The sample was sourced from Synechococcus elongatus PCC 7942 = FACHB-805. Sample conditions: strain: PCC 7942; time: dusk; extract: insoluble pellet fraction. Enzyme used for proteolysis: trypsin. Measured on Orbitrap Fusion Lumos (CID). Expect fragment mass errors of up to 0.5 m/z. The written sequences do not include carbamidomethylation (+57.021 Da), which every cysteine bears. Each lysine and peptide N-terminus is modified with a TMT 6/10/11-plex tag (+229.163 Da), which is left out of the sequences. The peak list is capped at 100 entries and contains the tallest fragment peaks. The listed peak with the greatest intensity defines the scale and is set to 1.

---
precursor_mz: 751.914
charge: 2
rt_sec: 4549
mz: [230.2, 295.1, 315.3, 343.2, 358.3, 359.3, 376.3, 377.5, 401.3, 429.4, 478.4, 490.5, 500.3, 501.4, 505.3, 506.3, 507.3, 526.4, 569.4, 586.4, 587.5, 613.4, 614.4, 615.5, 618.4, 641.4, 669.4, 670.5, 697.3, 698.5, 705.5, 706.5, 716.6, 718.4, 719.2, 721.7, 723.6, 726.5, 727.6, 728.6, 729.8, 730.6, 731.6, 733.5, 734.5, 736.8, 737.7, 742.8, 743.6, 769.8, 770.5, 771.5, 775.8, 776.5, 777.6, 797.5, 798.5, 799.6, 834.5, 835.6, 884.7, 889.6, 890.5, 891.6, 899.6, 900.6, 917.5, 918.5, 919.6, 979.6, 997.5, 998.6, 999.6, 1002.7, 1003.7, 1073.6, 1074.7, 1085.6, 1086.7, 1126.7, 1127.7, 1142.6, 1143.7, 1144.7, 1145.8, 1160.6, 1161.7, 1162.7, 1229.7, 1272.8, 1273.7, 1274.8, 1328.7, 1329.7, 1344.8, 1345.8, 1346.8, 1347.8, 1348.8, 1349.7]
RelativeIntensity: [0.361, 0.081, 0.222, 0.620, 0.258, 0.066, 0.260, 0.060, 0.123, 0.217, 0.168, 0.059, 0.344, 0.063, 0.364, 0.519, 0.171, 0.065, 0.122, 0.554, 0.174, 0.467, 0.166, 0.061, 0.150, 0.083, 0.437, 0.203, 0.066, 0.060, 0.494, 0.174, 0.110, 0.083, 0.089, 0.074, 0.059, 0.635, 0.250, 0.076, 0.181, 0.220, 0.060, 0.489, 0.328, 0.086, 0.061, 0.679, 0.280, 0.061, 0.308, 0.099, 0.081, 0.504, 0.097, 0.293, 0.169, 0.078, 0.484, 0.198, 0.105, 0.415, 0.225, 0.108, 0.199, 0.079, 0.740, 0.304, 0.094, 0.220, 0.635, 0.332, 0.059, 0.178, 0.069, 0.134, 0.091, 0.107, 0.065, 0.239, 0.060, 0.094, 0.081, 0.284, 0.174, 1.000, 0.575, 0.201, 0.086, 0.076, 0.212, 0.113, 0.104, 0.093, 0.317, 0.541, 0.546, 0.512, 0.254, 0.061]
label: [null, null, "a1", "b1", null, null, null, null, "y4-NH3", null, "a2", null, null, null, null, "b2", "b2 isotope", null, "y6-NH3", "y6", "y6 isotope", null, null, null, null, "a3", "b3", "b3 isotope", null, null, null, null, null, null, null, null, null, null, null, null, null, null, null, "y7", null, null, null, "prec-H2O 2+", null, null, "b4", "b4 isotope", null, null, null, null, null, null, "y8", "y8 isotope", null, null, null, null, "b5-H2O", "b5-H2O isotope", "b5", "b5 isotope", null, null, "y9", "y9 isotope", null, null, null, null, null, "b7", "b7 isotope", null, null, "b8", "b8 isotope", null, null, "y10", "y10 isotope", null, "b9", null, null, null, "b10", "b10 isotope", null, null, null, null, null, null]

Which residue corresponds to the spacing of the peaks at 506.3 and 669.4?
The separation is 163.1, consistent with tyrosine (Y) at residue mass 163.1.

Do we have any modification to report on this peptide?
Negative.

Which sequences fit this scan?
LYYTFPAGSVR
Match confidence: secure, 99%
Runners-up: nothing close

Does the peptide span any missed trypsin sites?
No missed sites.

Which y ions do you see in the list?
y6, y7, y8, y9 and y10.